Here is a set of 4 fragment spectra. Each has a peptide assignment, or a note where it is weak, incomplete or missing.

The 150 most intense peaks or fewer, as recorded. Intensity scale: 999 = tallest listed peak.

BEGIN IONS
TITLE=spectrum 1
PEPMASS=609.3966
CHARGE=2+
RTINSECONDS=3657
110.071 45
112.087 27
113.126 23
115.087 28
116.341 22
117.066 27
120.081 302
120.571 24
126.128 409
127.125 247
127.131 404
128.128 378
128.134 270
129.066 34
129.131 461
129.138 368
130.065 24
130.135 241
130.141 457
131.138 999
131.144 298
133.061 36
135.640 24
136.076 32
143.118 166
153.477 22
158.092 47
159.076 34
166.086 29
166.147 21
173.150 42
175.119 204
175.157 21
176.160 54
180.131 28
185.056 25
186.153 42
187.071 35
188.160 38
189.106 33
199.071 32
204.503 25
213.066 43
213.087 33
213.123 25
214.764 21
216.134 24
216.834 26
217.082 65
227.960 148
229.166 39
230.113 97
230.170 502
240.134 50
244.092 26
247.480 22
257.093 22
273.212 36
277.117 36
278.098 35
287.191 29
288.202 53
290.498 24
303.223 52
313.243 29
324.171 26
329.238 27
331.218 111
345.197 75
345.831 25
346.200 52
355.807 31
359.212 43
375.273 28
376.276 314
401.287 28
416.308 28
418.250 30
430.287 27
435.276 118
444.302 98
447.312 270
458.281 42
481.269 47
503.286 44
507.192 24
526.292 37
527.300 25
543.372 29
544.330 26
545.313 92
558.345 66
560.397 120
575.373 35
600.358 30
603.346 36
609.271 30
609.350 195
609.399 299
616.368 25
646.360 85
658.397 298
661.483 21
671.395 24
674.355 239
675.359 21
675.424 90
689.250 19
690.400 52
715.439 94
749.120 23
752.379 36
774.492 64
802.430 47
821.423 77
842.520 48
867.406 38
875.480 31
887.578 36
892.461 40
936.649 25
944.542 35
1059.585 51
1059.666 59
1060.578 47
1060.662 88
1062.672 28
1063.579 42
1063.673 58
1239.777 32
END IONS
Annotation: 376.276 = y1; 447.312 = y2; 560.397 = y3; 675.424 = y4; 774.492 = y5; 887.578 = y6; 331.218 = b1; 444.302 = b2; 543.372 = b3; 658.397 = b4; 842.520 = b6; 430.287 = y2-NH3; 303.223 = a1; 416.308 = a2; 609.399 = precursor^2+; 230.170 = intact tag; 126.128 = reporter ion; 127.125 = reporter ion; 127.131 = reporter ion; 128.128 = reporter ion; 128.134 = reporter ion; 129.131 = reporter ion; 129.138 = reporter ion; 130.135 = reporter ion; 130.141 = reporter ion; 131.138 = reporter ion; 131.144 = reporter ion
Proposed peptides:
1. (tmt)-TLVDIAK(tmt)	85%
2. other	15%
Calculated mass: 1216.7797 Da
Precursor mass error: -0.8 ppm
From protein: T-complex protein 1 subunit eta (CCT7, Q9VHL2)

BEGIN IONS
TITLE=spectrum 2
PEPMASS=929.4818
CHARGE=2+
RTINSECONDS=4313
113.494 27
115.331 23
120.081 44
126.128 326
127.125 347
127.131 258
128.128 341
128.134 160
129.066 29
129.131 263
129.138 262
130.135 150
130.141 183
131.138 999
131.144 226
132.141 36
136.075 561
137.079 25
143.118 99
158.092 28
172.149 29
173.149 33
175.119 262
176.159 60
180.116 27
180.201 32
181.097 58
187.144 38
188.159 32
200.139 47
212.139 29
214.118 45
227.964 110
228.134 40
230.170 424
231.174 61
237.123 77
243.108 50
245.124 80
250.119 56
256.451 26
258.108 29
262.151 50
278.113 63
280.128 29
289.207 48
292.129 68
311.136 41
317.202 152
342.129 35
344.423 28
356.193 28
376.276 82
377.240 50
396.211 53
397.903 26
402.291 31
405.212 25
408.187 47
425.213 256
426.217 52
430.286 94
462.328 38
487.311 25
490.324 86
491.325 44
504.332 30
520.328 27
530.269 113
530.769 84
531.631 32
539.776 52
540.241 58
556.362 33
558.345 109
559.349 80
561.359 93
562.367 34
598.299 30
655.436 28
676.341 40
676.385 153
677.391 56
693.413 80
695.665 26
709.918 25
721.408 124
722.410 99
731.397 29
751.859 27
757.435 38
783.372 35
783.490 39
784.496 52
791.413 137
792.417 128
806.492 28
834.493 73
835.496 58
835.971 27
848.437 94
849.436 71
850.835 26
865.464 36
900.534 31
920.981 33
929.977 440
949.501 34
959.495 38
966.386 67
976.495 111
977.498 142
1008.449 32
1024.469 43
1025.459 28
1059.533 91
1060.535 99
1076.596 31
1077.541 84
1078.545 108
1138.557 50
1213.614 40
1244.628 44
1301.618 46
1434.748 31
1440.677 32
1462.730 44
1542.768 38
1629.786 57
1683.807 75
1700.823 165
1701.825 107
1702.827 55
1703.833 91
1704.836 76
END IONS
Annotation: no ion series assigned
Proposed peptides: no peptide assigned

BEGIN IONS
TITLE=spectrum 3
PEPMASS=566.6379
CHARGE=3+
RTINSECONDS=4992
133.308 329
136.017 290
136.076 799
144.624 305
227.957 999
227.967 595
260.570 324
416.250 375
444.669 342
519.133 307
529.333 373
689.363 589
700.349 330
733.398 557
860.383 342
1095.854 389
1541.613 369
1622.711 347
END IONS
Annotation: 733.398 = y6; 416.250 = b1; 529.333 = b2; 689.363 = b3; 136.076 = imm. Y
Proposed peptides:
1. (tmt)-WIC(cam)IYPAYINR	80%
2. other	20%

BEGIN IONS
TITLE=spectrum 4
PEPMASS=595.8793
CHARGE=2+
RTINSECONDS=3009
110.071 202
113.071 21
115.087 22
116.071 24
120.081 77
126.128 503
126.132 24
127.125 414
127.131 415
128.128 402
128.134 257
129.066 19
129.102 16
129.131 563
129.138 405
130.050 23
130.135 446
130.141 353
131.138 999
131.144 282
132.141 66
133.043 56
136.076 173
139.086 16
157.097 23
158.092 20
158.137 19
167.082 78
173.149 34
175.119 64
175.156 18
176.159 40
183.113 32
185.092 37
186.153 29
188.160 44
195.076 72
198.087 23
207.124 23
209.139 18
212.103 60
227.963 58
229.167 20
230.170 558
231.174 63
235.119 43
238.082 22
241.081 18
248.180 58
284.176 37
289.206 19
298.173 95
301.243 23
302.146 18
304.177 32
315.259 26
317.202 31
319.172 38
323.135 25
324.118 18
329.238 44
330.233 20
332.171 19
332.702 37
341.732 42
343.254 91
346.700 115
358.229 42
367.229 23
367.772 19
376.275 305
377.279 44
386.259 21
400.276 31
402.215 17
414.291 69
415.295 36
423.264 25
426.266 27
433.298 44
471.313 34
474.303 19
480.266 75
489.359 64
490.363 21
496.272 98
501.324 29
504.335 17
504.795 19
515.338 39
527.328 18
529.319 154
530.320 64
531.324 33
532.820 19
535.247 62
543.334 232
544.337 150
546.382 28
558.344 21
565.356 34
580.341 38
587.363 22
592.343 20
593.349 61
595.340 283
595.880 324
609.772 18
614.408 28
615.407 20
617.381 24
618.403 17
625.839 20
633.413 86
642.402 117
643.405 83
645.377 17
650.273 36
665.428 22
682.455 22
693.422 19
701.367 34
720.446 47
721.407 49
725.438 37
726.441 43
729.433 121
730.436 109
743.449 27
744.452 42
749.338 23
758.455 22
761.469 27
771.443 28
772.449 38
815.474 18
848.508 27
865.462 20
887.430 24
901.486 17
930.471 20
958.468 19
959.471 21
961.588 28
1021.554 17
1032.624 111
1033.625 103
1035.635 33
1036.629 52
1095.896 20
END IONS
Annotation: 376.275 = y1; 433.298 = y2; 546.382 = y3; 633.413 = y4; 720.446 = y5; 358.229 = b1; 471.313 = b2; 558.344 = b3; 645.377 = b4; 758.455 = b5; 615.407 = y4-H2O; 330.233 = a1; 617.381 = a4; 587.363 = precursor-NH3^2+; 595.880 = precursor^2+; 230.170 = intact tag; 126.128 = reporter ion; 126.132 = reporter ion; 127.125 = reporter ion; 127.131 = reporter ion; 128.128 = reporter ion; 128.134 = reporter ion; 129.131 = reporter ion; 129.138 = reporter ion; 130.135 = reporter ion; 130.141 = reporter ion; 131.138 = reporter ion; 131.144 = reporter ion; 132.141 = reporter ion isotope; 231.174 = intact tag isotope; 377.279 = y1 isotope
Proposed peptides:
1. (tmt)-QISSLGK(tmt)	75%
2. other	25%

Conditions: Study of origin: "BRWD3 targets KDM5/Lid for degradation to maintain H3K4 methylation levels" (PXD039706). The sample derives from Drosophila melanogaster. Experimental condition: material: embryos; time: 18-24 h after egg laying; extract: anti-HA immunoprecipitation; mixed conditions: BRWD3-HA IP and Oregon-R control IP, 3 replicates each. The proteins were cleaved with trypsin. MS instrument: Orbitrap Fusion | fragmentation: HCD.